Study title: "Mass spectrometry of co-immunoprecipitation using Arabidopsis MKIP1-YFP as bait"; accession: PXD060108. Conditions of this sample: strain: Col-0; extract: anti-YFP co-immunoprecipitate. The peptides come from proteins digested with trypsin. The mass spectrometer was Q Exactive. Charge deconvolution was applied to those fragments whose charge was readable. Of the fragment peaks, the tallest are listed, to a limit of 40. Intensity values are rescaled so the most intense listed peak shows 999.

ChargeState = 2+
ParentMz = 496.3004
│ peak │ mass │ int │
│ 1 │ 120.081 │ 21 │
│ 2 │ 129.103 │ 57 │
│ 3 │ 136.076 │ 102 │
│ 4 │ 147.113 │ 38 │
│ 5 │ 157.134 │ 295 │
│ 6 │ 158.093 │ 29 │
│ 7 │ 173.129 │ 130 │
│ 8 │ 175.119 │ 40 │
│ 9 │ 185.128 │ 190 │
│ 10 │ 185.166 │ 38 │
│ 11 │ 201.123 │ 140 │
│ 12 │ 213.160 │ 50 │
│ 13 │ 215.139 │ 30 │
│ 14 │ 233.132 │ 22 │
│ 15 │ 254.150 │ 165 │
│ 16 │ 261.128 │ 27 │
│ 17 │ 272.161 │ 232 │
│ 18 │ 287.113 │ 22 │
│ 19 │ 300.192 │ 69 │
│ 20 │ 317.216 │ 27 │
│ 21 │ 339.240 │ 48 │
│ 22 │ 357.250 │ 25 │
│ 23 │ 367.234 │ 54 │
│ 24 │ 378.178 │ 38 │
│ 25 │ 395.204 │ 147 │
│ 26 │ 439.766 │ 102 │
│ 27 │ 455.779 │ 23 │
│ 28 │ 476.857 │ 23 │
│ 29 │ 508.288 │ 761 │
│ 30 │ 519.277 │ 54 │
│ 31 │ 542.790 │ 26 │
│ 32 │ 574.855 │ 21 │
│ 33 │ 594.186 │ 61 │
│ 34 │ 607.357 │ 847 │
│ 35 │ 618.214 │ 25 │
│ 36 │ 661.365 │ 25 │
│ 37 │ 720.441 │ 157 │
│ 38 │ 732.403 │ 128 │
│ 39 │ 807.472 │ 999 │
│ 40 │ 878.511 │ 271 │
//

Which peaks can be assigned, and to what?
175.12: y1
395.20: y3
508.29: y4
607.36: y5
720.44: y6
807.47: y7
878.51: y8
185.13: b2
272.16: b3
158.09: y1-NH3
378.18: y3-NH3
254.15: b3-H2O
367.23: b4-H2O
157.13: a2
173.13: int(SL-CO)
185.17: int(LV-CO)
201.12: int(SL)
213.16: int(LV)
300.19: int(SLV)
136.08: immonium Y

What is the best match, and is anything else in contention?
- LASLVIYGR	99%

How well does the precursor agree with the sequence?
That is an error of 0.0 ppm, since the calculated m/z is 496.3004.

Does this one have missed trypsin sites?
No.